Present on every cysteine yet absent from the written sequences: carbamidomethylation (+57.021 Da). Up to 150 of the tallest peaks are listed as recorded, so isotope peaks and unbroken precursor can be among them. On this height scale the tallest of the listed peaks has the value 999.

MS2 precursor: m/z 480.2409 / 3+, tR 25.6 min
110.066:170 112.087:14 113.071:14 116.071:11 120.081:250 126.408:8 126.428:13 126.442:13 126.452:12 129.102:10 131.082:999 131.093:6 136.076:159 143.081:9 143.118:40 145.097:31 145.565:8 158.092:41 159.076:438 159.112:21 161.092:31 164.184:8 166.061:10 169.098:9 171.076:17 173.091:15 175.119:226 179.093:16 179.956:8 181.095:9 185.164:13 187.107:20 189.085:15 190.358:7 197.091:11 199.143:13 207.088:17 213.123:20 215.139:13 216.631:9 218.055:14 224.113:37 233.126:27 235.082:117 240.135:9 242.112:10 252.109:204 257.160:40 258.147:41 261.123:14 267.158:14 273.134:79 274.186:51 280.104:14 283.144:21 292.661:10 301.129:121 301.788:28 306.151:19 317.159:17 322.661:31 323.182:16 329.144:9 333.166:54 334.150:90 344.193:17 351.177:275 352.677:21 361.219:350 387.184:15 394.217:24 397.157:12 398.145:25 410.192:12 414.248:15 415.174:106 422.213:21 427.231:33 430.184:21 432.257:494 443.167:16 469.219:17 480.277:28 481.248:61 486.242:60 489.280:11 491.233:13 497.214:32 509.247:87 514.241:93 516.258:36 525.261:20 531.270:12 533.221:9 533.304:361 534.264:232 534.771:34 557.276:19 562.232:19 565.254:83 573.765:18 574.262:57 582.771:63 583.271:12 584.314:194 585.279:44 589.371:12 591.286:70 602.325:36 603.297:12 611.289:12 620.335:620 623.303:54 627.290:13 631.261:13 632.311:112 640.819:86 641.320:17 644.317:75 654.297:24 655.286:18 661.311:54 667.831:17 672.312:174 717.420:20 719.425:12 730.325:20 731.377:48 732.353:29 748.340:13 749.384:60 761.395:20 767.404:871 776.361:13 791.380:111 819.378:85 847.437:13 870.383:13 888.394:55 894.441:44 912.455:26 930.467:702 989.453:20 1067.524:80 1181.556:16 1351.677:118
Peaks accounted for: 175.12 -> y1 +R, 274.19 -> y2 +V, 361.22 -> y3 +S, 432.26 -> y4 +A, 216.63 -> y4^2, 533.30 -> y5 +T, 267.16 -> y5^2, 620.34 -> y6 +S, 767.40 -> y7 +F, 930.47 -> y8 +Y, 1067.52 -> y9 +H, 534.26 -> y9^2, 1181.56 -> y10 +N, 591.29 -> y10^2, 640.82 -> y11^2 +V, 1351.68 -> y12 +A, 159.08 -> b2 +SA, 258.15 -> b3 +V, 509.25 -> b5 +NH, 672.31 -> b6 +Y, 819.38 -> b7 +F, 410.19 -> b7^2, 158.09 -> y1-17, 257.16 -> y2-17, 344.19 -> y3-17, 414.25 -> y4-18, 602.33 -> y6-18, 749.38 -> y7-18, 912.46 -> y8-18, 525.26 -> y9-18^2, 582.77 -> y10-17^2, 632.31 -> y11-17^2, 667.83 -> y12-17^2, 240.14 -> b3-18, 491.23 -> b5-18, 654.30 -> b6-18, 655.29 -> b6-17, 888.39 -> b8-18, 989.45 -> b9-18, 574.26 -> b11-18^2, 131.08 -> a2, 481.25 -> a5, 644.32 -> a6, 791.38 -> a7, 145.10 -> TA-28 internal, 159.11 -> SV-28 internal, 161.09 -> ST-28 internal, 169.10 -> SV-18 internal, 171.08 -> ST-18 internal, 173.09 -> TA internal, 187.11 -> SV internal, 189.09 -> ST internal, 224.11 -> NH-28 internal, 252.11 -> NH internal, 273.13 -> HY-28 internal, 301.13 -> HY internal, 351.18 -> VNH internal, 415.17 -> NHY internal, 422.21 -> AVNH internal, 514.24 -> VNHY internal, 112.09 -> Imm-R-17, 120.08 -> Imm-F, 136.08 -> Imm-Y, 583.27 -> y10-17^2 M+1, 641.32 -> y11^2 M+1
Sequence: SAVNHYFSTASVR (prob. 99%)
Formula: C63H95N19O20 | Monoisotopic mass: 1437.7001 Da | Organism: Sordaria macrospora | Observed mass: 1437.701 Da

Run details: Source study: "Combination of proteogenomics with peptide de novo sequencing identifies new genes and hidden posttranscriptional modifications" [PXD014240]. Organism of origin: Sordaria macrospora. Sample conditions: strain: R19027 (wild type); genotype: wild type; genome: PRJNA391581; material: mycelium; time: 7 days; medium: BMM liquid medium; method: trypsin digestion, pH 8. The digesting enzyme was trypsin.